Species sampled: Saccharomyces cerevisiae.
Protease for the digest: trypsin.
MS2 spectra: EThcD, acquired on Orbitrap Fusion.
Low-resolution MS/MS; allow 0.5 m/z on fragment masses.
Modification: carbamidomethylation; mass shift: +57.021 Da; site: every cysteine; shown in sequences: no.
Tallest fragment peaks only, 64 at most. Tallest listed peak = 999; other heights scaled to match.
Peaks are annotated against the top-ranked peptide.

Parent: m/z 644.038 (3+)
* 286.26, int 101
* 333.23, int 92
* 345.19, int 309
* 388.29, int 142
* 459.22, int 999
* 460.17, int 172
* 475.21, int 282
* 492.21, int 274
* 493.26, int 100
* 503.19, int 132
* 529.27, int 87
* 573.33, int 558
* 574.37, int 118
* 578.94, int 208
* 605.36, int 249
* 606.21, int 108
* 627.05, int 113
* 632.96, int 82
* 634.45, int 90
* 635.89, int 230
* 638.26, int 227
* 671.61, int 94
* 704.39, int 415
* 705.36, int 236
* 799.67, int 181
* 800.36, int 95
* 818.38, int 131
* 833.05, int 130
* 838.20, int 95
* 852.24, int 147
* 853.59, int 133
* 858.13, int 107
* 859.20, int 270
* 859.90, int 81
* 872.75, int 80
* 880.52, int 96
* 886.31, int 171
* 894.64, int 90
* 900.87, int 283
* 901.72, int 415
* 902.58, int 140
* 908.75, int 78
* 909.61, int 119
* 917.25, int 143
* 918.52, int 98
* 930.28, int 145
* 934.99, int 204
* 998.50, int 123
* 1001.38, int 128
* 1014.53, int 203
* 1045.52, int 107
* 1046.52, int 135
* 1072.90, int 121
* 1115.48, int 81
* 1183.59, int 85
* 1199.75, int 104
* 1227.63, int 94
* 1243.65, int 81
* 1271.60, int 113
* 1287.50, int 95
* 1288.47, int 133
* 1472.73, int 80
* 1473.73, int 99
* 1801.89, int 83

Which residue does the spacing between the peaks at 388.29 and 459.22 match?
Difference 70.93, in line with alanine (A) (residue mass 71.04).

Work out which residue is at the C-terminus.
K, lysine.

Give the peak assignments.
333.23 = y3 | 1243.65 = y12 | 859.90 = y16^2 | 908.75 = y17^2 | 388.29 = z4 | 459.22 = z5 | 573.33 = z6 | 1014.53 = z10 | 1227.63 = z12 | 900.87 = z17^2 | 1115.48 = b10 | 345.19 = c3 | 492.21 = c4 | 605.36 = c5 | 704.39 = c6 | 818.38 = c7 | 1045.52 = c9 | 1472.73 = c13 | 475.21 = y5 or b4 | 671.61 = b12^2 or y13^2

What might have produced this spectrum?
LVDFLVNVQSILNAASVK
Reliability: very strong
Other contenders: none in contention

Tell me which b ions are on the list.
b10.

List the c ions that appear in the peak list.
c3, c4, c5, c6, c7, c9 and c13.